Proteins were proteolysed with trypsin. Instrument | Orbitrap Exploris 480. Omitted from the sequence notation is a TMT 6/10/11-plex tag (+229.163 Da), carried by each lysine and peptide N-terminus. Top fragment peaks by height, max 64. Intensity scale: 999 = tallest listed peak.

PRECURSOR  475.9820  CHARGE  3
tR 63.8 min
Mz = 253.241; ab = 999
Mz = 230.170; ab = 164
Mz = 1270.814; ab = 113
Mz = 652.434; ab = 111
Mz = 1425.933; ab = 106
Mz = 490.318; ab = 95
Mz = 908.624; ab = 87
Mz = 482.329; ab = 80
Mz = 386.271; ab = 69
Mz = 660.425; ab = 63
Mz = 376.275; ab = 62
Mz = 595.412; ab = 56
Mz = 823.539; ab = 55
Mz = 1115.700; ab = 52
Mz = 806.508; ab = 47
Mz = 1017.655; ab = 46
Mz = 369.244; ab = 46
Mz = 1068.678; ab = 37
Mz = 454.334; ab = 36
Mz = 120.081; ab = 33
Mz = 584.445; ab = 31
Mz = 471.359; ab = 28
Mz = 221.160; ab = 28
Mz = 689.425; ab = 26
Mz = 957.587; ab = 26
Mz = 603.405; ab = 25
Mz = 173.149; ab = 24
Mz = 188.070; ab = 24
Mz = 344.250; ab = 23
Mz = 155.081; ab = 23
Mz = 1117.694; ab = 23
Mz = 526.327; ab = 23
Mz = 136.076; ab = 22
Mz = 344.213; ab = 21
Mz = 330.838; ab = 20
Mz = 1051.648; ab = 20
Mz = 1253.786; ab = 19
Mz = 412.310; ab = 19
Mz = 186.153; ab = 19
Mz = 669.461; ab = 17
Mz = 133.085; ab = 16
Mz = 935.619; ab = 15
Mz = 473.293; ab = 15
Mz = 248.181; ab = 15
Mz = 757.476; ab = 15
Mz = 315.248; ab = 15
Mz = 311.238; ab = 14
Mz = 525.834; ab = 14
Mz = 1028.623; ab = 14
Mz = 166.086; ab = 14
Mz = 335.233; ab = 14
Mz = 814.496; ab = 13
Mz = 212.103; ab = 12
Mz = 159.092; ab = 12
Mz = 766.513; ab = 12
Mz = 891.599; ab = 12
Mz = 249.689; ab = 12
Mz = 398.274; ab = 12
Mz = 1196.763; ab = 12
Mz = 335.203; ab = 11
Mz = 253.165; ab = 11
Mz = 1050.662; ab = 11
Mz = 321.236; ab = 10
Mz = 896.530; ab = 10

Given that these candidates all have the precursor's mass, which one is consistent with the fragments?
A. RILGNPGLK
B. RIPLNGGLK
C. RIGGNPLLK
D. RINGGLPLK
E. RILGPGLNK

E, namely RILGPGLNK. Match counts for b and y ions: 8 for A, 6 for B, 4 for C, 4 for D and 13 for E.

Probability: 0.99
Interpreted peaks:
376.275,y1
490.318,y2
603.405,y3
660.425,y4
757.476,y5
814.496,y6
386.271,b1
669.461,b4
335.233,b4^2
766.513,b5
823.539,b6
1050.662,b8
525.834,b8^2
473.293,y2-17
482.329,b2-17
595.412,b3-17
652.434,b4-17
806.508,b6-17
471.359,a2
584.445,a3
1425.933,parent
212.103,internal GPG
230.170,cleaved tag